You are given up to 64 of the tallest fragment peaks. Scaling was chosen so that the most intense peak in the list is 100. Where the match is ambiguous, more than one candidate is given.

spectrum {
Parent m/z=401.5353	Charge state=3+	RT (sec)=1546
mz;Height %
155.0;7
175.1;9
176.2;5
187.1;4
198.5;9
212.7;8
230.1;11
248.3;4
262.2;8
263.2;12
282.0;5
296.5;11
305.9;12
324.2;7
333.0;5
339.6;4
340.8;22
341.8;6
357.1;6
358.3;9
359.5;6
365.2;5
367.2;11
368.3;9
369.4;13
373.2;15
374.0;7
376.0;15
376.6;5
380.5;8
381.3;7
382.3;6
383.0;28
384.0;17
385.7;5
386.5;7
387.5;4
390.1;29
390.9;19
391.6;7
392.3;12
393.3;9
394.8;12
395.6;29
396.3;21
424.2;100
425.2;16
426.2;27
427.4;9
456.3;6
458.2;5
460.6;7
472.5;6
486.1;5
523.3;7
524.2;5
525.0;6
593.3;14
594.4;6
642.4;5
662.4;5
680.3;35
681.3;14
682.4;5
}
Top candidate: [+229.1629]-GHVSDSESR, 0.95
Chemical formula: C45[13C]4H80N15[15N]O19; Monoisotopic mass: 1201.5890 Da; Precursor error: -4.1 ppm; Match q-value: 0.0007; Precursor neutral mass: 1201.584 Da
Interpreted peaks: 424.2: b2, 680.3: y6, 390.1: y7++, 395.6: precursor-H2O+++, 340.8: y6++, 396.3: a2, 425.2: b2 13C, 681.3: y6 13C, 593.3: y5, 305.9: b4++, 175.1: y1, 523.3: b3, 594.4: y5 13C

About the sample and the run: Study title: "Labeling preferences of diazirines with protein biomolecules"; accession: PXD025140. The sample derives from Homo sapiens. The sample: strain: SK-N-SH; material: cells; extract: streptavidin enrichment of probe-labelled proteins, tryptic peptides; fraction: fraction 1. enzyme=trypsin. Measured on Orbitrap Fusion (CID). Fragments were measured at unit resolution, so match them within 0.5 m/z.